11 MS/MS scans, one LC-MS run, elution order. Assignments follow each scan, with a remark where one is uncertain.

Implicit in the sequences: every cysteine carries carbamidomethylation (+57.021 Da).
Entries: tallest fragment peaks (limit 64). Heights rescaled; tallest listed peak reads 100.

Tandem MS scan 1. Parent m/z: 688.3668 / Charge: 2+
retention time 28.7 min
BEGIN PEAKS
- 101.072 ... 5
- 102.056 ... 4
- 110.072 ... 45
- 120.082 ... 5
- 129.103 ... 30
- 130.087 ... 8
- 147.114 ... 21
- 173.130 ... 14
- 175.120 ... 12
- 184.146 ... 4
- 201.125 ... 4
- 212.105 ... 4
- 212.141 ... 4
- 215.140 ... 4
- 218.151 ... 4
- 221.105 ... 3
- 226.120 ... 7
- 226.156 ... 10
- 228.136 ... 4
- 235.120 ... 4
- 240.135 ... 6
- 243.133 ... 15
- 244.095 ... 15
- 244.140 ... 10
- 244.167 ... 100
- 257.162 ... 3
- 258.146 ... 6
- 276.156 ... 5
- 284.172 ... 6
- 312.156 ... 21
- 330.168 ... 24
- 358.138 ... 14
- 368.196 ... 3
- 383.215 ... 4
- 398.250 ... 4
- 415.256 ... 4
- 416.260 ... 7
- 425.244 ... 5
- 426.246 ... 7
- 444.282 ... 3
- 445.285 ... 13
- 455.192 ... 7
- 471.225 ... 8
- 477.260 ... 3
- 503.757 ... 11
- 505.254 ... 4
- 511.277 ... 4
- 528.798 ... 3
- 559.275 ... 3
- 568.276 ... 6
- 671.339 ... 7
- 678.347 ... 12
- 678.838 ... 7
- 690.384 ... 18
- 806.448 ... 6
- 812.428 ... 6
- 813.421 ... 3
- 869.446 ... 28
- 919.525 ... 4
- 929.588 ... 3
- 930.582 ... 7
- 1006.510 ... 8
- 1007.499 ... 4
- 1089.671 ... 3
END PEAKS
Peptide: TSEHLKPSAFEK selected as M+2, 99%
Peak labels:
| m/z | ion |
|---|---|
| 102.056 | Imm-E |
| 110.072 | Imm-H |
| 120.082 | Imm-F |
| 129.103 | y1-H2O |
| 130.087 | y1-NH3 |
| 147.114 | y1 |
| 258.146 | y2-H2O |
| 276.156 | y2 |
| 455.192 | b4 |
| 528.798 | y9^2 |
| 568.276 | b5 |
| 678.347 | y6 |
| 678.838 | precursor-NH3^2 |
| 806.448 | y7 |
| 919.525 | y8 |

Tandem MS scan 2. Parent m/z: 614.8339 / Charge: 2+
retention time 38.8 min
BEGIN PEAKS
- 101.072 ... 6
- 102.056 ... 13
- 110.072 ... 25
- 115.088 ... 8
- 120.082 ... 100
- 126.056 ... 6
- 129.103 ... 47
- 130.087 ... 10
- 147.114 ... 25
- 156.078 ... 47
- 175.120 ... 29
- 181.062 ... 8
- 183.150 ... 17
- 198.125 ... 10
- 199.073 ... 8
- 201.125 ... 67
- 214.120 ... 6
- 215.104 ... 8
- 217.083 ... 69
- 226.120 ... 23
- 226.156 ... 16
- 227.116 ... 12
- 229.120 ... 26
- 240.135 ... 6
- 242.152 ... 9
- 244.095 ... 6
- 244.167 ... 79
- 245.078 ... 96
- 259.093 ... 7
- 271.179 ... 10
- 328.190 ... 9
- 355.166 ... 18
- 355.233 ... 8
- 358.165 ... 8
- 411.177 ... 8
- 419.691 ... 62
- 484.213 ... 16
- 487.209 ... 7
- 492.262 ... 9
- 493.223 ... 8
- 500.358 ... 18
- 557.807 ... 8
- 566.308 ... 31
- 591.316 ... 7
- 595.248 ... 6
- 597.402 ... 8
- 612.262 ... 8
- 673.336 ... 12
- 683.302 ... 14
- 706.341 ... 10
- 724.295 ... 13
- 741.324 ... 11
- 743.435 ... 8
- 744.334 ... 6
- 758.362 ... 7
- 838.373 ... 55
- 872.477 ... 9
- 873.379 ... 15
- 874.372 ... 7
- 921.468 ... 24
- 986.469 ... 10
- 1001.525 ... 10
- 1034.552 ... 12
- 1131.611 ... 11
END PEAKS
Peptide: PPISKDEVTSR, 90%
Mass error: +6.0 ppm
Peak labels:
| m/z | ion |
|---|---|
| 102.056 | Imm-E |
| 175.120 | y1 |
| 566.308 | y10^2 |
| 591.316 | y5 |
| 706.341 | y6 |
| 921.468 | y8 |
| 1034.552 | y9 |
| 1131.611 | y10 |

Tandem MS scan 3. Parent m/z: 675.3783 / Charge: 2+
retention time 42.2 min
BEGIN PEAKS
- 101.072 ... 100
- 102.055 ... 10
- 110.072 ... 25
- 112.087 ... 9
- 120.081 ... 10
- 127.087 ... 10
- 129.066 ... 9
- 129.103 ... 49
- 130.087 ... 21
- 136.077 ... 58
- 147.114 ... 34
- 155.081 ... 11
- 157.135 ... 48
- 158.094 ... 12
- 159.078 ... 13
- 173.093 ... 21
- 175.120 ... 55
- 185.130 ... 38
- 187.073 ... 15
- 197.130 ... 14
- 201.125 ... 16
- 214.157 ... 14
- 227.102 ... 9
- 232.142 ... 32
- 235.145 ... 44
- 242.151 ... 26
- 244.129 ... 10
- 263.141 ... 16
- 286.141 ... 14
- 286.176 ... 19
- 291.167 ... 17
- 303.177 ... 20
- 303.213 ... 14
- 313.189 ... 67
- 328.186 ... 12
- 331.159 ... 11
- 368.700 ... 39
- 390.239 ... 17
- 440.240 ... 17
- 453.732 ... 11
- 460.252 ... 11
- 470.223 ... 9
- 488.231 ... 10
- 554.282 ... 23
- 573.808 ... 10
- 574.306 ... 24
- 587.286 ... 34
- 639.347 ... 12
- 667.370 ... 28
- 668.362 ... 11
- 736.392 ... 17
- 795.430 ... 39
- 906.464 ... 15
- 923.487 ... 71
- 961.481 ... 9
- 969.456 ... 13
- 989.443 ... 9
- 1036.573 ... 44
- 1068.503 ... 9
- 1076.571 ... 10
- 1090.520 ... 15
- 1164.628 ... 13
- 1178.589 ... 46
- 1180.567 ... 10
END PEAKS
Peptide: ALQIQQLNHQR selected as M+1, 99%
Peak labels:
| m/z | ion |
|---|---|
| 101.072 | Imm-Q |
| 110.072 | Imm-H |
| 112.087 | Imm-R-NH3 |
| 157.135 | a2 |
| 158.094 | y1-NH3 |
| 175.120 | y1 |
| 185.130 | b2 |
| 303.177 | y2 |
| 313.189 | b3 |
| 440.240 | y3 |
| 453.732 | y7-NH3^2 |
| 554.282 | y4 |
| 574.306 | y9-NH3^2 |
| 667.370 | y5 |
| 795.430 | y6 |
| 906.464 | y7-NH3 |
| 923.487 | y7 |
| 1036.573 | y8 |
| 1164.628 | y9 |

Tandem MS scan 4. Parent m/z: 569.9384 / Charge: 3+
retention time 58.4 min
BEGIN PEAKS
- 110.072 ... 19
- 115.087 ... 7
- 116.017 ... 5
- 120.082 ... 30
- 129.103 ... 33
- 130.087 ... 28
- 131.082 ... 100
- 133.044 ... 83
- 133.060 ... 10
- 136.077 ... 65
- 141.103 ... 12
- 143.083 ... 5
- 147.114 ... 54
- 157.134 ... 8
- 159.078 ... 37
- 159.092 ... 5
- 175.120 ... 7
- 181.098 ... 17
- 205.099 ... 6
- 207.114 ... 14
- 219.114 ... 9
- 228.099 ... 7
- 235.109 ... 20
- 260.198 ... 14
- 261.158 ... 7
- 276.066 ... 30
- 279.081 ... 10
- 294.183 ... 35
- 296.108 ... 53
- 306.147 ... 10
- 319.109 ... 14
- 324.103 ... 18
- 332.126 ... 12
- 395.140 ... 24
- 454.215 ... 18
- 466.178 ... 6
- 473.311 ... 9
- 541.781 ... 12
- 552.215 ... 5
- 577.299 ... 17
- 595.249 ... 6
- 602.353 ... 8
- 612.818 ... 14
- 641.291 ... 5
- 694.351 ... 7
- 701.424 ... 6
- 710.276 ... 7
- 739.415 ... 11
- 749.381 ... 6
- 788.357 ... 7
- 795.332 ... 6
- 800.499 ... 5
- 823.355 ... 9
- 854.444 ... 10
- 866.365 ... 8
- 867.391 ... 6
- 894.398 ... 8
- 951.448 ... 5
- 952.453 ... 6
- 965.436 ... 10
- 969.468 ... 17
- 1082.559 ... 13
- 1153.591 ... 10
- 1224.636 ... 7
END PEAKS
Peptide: SACYAALDDHENVIK selected as M+2, 99%
Peak labels:
| m/z | ion |
|---|---|
| 110.072 | Imm-H |
| 115.087 | int. AA-CO |
| 129.103 | y1-H2O |
| 130.087 | y1-NH3 |
| 131.082 | a2 |
| 133.044 | Imm-C(cam) |
| 136.077 | Imm-Y |
| 143.083 | int. AA |
| 147.114 | y1 |
| 159.078 | b2 |
| 207.114 | int. YA-CO |
| 235.109 | int. YA |
| 260.198 | y2 |
| 296.108 | int. CY-CO |
| 306.147 | int. YAA |
| 319.109 | b3 |
| 324.103 | int. CY |
| 395.140 | int. ACY |
| 466.178 | int. ACYA |
| 473.311 | y4 |
| 541.781 | y9^2 |
| 577.299 | y10^2 |
| 602.353 | y5 |
| 612.818 | y11^2 |
| 694.351 | y12^2 |
| 739.415 | y6 |
| 854.444 | y7 |
| 969.468 | y8 |
| 1082.559 | y9 |
| 1153.591 | y10 |
| 1224.636 | y11 |

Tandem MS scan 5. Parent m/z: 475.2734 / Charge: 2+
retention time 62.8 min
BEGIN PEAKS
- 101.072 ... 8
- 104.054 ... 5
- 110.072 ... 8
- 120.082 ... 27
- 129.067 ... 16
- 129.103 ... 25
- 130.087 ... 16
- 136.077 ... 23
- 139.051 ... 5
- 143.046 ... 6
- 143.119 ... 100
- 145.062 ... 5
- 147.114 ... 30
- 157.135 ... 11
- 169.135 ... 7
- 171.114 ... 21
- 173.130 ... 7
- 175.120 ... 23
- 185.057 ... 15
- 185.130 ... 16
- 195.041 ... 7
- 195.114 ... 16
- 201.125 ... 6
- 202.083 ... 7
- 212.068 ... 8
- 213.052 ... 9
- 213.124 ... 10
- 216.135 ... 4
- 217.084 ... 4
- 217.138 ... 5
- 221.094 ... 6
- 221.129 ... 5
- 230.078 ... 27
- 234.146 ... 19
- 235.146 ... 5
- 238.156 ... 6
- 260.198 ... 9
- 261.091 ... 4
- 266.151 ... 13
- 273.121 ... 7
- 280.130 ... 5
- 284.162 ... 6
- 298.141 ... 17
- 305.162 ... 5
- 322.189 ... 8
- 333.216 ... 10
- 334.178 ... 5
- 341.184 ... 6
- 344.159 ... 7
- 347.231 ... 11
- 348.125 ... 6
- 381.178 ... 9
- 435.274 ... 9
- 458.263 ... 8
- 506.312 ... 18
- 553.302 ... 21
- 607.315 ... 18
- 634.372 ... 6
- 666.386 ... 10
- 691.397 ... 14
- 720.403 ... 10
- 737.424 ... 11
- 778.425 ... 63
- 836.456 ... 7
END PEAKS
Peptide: GISGQALFR selected as M+1, 99%
Peak labels:
| m/z | ion |
|---|---|
| 101.072 | Imm-Q |
| 120.082 | Imm-F |
| 143.119 | a2 |
| 171.114 | b2 |
| 175.120 | y1 |
| 273.121 | int. SGQ |
| 305.162 | y2-NH3 |
| 322.189 | y2 |
| 344.159 | int. SGQA |
| 435.274 | y3 |
| 506.312 | y4 |
| 634.372 | y5 |
| 691.397 | y6 |
| 778.425 | y7 |

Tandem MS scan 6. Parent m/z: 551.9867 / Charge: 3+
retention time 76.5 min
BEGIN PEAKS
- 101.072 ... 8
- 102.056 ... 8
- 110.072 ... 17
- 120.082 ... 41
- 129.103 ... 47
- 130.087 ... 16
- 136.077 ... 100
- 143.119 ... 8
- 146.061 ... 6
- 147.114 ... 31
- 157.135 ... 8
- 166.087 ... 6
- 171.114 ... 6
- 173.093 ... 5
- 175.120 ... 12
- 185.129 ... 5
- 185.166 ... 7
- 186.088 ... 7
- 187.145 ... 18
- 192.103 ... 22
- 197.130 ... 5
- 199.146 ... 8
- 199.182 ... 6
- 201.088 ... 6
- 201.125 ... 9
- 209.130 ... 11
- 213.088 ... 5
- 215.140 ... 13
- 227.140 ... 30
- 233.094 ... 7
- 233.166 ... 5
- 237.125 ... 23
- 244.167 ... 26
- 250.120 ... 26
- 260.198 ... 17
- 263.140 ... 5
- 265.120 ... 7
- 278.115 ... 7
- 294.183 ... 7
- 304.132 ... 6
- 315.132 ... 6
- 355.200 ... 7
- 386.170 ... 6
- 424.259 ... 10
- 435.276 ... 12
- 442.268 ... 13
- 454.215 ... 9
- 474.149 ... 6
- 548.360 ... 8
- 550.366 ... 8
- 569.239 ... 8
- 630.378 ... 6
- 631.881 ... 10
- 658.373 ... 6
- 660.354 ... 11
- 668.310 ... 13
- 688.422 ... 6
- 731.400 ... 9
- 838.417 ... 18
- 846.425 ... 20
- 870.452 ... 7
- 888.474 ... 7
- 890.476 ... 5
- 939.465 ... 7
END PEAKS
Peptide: NYIGPHDKIELILK selected as M+1, 70%
Peak labels:
| m/z | ion |
|---|---|
| 102.056 | Imm-E |
| 110.072 | Imm-H |
| 129.103 | y1-H2O |
| 130.087 | y1-NH3 |
| 136.077 | Imm-Y |
| 147.114 | y1 |
| 187.145 | y3^2 |
| 250.120 | a2 |
| 260.198 | y2 |
| 278.115 | b2 |
| 631.881 | y11^2 |
| 688.422 | y12^2 |

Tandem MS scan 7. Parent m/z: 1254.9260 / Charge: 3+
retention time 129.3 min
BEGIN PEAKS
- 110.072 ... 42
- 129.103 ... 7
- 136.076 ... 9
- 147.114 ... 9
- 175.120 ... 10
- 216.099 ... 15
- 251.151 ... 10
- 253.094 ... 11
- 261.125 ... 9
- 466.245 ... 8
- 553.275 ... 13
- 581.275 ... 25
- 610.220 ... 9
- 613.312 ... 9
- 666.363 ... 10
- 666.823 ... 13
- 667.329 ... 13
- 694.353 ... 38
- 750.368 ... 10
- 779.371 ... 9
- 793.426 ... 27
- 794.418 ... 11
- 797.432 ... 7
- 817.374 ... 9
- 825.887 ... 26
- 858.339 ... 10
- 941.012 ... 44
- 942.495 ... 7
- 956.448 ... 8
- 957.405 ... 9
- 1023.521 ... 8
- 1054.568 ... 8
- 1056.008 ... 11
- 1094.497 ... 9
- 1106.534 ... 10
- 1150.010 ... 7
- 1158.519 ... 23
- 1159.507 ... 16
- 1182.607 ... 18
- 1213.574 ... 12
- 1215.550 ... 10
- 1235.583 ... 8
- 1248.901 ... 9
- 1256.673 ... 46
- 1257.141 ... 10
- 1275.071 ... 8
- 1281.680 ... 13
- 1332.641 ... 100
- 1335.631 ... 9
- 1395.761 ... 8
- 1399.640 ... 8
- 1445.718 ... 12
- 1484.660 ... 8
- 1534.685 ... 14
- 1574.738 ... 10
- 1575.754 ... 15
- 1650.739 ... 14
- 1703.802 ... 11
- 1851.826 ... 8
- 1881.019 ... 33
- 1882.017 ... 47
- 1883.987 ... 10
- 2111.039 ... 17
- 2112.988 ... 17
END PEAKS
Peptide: TNLDHLVTFGDANHDPYFEEIPENELHFYQR selected as M+2, 90% or TNLDHLVTFGDAN[Deamidated]HDPYFEEIPENELHFYQR selected as M+1, 5%
Peak labels for the first candidate:
| m/z | ion |
|---|---|
| 110.072 | Imm-H |
| 136.076 | Imm-Y |
| 175.120 | y1 |
| 216.099 | b2 |
| 251.151 | int. HL |
| 253.094 | int. DH |
| 261.125 | int. PY |
| 466.245 | y3 |
| 553.275 | a5 |
| 581.275 | b5 |
| 613.312 | y4 |
| 666.363 | a6 |
| 666.823 | y10^2 |
| 667.329 | y10^2+i |
| 694.353 | b6 |
| 750.368 | y5 |
| 779.371 | y12-NH3^2 |
| 793.426 | b7 |
| 817.374 | b15-NH3^2 |
| 825.887 | b15^2 |
| 1023.521 | b9-H2O |
| 1056.008 | y16^2 |
| 1106.534 | y8 |
| 1150.010 | b20-NH3^2 |
| 1158.519 | b20^2 |
| 1213.574 | b11 |
| 1235.583 | y9 |
| 1332.641 | y10 |
| 1445.718 | y11 |
| 1484.660 | y24^2 |
| 1574.738 | y12 |
| 1575.754 | y12+i |
| 1650.739 | b15 |
| 1703.802 | y13 |

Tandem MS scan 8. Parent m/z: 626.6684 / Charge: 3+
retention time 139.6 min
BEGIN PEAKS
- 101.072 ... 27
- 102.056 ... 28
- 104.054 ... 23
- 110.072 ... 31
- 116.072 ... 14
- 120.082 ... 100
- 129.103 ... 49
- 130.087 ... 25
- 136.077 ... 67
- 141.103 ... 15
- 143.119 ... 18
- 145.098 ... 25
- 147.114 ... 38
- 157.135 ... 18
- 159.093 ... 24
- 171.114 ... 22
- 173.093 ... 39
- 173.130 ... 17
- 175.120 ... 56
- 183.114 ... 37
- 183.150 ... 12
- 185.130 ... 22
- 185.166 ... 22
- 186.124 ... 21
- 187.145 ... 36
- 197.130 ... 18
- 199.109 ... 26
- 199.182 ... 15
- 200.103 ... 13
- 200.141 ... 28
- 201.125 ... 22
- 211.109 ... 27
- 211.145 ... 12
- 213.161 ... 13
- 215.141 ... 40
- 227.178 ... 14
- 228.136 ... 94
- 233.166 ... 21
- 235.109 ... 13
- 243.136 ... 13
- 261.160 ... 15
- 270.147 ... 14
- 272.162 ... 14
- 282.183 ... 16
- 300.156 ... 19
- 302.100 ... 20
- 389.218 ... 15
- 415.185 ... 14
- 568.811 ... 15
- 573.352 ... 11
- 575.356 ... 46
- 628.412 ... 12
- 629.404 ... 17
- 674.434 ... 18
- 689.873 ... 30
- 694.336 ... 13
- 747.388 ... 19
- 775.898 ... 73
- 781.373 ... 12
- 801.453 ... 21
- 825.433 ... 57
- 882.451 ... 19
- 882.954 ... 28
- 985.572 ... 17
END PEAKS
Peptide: LNVGDEIIATYDELRR selected as M+1, 99%
Peak labels:
| m/z | ion |
|---|---|
| 102.056 | Imm-E |
| 136.077 | Imm-Y |
| 175.120 | y1 |
| 200.141 | a2 |
| 211.109 | b2-NH3 |
| 228.136 | b2 |
| 302.100 | int. GDE |
| 415.185 | int. GDEI |
| 568.811 | y9^2 |
| 573.352 | y4 |
| 689.873 | y11^2 |
| 747.388 | y12^2 |
| 775.898 | y13^2 |
| 825.433 | y14^2 |
| 882.451 | y15^2 |
| 882.954 | y15^2+i |

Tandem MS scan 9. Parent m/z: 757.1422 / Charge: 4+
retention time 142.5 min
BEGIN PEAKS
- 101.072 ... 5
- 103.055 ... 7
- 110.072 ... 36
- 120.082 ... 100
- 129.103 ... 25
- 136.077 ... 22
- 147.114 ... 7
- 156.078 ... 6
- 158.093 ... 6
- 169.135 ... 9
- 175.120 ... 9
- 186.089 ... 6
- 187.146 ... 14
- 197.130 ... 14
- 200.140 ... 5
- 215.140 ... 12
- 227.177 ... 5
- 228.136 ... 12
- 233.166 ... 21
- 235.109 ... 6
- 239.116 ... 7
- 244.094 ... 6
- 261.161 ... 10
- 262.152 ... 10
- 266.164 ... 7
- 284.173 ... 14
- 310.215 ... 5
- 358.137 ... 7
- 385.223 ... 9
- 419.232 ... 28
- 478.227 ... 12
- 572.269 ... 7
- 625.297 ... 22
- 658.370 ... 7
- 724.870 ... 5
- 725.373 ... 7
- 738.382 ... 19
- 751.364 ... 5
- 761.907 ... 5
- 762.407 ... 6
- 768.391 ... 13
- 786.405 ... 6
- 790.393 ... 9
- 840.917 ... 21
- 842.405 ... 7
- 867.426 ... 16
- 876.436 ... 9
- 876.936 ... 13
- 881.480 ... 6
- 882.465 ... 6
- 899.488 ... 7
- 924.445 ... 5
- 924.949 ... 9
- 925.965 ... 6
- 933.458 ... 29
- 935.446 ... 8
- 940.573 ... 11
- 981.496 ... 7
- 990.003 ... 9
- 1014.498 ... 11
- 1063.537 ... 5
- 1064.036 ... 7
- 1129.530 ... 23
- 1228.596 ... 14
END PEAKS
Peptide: ITNDQLTLFINATMYRPFGTNVETHK selected as M+1, 99%
Peak labels:
| m/z | ion |
|---|---|
| 101.072 | Imm-Q |
| 110.072 | Imm-H |
| 120.082 | Imm-F |
| 129.103 | y1-H2O |
| 136.077 | Imm-Y |
| 147.114 | y1 |
| 158.093 | int. NA-CO |
| 186.089 | int. NA |
| 187.146 | a2 |
| 197.130 | b2-H2O |
| 200.140 | int. IN-CO |
| 215.140 | b2 |
| 228.136 | int. IN |
| 233.166 | int. LF-CO |
| 239.116 | int. TH |
| 244.094 | int. DQ |
| 261.161 | int. LF |
| 266.164 | y2-H2O |
| 284.173 | y2 |
| 358.137 | int. NDQ |
| 385.223 | y3 |
| 572.269 | b5 |
| 724.870 | y12^2 |
| 725.373 | y12^2+i |
| 768.391 | b7-H2O |
| 786.405 | b7 |
| 790.393 | y13^2 |
| 840.917 | y14^2 |
| 876.436 | y15^2 |
| 876.936 | y15^2+i |
| 881.480 | b8-H2O |
| 882.465 | b8-NH3 |
| 899.488 | b8 |
| 924.445 | y16-H2O^2 |
| 924.949 | y16-NH3^2 |
| 933.458 | y16^2 |
| 981.496 | y17-NH3^2 |
| 990.003 | y17^2 |
| 1063.537 | y18^2 |
| 1064.036 | y18^2+i |

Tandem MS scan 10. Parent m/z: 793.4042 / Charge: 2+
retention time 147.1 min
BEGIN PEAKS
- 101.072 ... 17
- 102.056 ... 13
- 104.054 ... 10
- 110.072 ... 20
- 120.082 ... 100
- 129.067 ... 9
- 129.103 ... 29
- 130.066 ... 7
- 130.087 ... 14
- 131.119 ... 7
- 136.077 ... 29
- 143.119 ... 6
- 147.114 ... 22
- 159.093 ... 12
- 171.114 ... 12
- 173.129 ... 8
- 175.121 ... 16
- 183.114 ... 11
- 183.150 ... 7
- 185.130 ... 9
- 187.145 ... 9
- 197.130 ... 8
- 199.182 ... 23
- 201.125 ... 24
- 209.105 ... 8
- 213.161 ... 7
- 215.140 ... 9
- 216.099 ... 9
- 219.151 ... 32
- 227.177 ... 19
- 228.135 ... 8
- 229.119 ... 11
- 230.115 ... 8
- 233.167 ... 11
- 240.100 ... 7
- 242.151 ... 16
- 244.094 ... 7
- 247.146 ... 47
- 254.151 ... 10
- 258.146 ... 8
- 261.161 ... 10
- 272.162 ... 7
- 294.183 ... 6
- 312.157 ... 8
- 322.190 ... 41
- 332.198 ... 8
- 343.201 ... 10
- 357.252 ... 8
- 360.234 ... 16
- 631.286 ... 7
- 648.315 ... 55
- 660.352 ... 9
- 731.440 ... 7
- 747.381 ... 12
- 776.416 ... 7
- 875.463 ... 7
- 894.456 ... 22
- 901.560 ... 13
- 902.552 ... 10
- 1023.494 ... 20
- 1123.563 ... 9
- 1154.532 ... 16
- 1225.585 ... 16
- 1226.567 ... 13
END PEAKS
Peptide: VFLAMEFVPGGDFR selected as M+1, 99%
Peak labels:
| m/z | ion |
|---|---|
| 102.056 | Imm-E |
| 104.054 | Imm-M |
| 120.082 | Imm-F |
| 175.121 | y1 |
| 185.130 | int. LA |
| 197.130 | int. VP |
| 219.151 | a2 |
| 233.167 | int. FL-CO |
| 247.146 | b2 |
| 254.151 | int. VPG |
| 261.161 | int. FL |
| 322.190 | y2 |
| 332.198 | int. FLA |
| 360.234 | b3 |
| 631.286 | y6-NH3 |
| 648.315 | y6 |
| 747.381 | y7 |
| 894.456 | y8 |
| 1023.494 | y9 |
| 1154.532 | y10 |
| 1225.585 | y11 |

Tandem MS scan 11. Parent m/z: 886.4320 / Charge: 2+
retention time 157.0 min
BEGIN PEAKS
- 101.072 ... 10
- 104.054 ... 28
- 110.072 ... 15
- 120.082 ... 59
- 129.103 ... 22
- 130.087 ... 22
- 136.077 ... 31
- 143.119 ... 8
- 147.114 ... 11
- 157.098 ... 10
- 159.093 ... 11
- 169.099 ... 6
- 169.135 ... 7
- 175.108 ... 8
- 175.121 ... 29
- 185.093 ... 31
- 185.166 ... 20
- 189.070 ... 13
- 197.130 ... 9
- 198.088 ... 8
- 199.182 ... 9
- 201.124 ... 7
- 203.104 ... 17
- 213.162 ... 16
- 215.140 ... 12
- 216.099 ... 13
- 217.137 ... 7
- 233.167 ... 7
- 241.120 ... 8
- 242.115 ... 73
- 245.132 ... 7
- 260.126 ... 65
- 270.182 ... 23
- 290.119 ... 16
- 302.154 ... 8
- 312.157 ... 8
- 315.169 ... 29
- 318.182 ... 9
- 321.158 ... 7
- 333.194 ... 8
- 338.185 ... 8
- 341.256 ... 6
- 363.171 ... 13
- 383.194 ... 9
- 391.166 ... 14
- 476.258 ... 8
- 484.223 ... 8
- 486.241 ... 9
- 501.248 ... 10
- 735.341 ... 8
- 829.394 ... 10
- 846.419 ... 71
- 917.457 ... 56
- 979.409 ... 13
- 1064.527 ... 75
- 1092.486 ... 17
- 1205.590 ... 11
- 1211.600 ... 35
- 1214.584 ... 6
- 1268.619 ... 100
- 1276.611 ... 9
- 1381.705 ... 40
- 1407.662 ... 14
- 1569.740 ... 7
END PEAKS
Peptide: TTGMLGFFAPTFYYR, 99%
Mass error: +3.1 ppm
Peak labels:
| m/z | ion |
|---|---|
| 104.054 | Imm-M |
| 120.082 | Imm-F |
| 136.077 | Imm-Y |
| 169.099 | int. AP |
| 175.108 | a2 |
| 175.121 | y1 |
| 185.093 | b2-H2O |
| 189.070 | int. GM |
| 203.104 | b2 |
| 217.137 | int. ML-CO |
| 242.115 | b3-H2O |
| 245.132 | int. ML |
| 260.126 | b3 |
| 290.119 | int. TGM |
| 302.154 | int. GML |
| 318.182 | int. LGF |
| 321.158 | y2-NH3 |
| 338.185 | y2 |
| 363.171 | a4 |
| 391.166 | b4 |
| 484.223 | y3-NH3 |
| 486.241 | b5-H2O |
| 501.248 | y3 |
| 829.394 | y6-NH3 |
| 846.419 | y6 |
| 917.457 | y7 |
| 1064.527 | y8 |
| 1211.600 | y9 |
| 1268.619 | y10 |
| 1381.705 | y11 |

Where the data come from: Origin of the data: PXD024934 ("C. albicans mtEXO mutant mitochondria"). This sample is of Candida albicans origin. The proteins had been digested by trypsin. How were the spectra acquired? On LTQ Orbitrap Elite, using HCD.